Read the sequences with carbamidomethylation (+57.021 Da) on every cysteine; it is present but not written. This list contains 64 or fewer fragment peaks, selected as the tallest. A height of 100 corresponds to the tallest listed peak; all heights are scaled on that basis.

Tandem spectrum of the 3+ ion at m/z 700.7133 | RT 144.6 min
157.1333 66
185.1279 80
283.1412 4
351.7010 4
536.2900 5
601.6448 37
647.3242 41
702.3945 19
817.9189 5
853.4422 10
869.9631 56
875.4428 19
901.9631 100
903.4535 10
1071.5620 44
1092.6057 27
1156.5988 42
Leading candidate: AIIPANINHPEVEPM[Oxidation]IIGR, probability 0.90
Elemental formula: C93H154N26O27S
Share of listed intensity explained: 86%
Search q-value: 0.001
From protein: Phosphomethylpyrimidine synthase (thiC, Q88DA5)
Position in protein: 205-223
Residues whose order the peaks leave open: A1-I2, N6-H9, P10-E13, P14-R19
Assigned peaks: {"901.9631": "y16++", "185.1279": "b2", "157.1333": "a2", "869.9631": "y16-CH4SO++", "1156.5988": "y10", "647.3242": "internal PANINH", "601.6448": "y16+++", "1092.6057": "y10-CH4SO", "702.3945": "y6", "853.4422": "y15++", "817.9189": "y14++", "283.1412": "internal PAN", "351.7010": "y6++"}

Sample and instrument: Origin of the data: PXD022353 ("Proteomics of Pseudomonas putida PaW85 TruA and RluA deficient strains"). Organism(s): Pseudomonas putida KT2440. Cells grown in M9 glucose + casamino acids to mid-log (OD580 ~1.0); whole-cell proteome trypsin digested; label-free LC-MS/MS on Agilent 1200 nanoLC with LTQ Orbitrap XL; MaxQuant/Perseus quantification. Recorded for this sample: strain: PaW85 (KT2440 isogenic); material: whole cells; genotype: wild type; medium: M9 glucose + casamino acids; time: mid-log phase. Proteins were subjected to digestion with trypsin. Instrument: LTQ Orbitrap XL.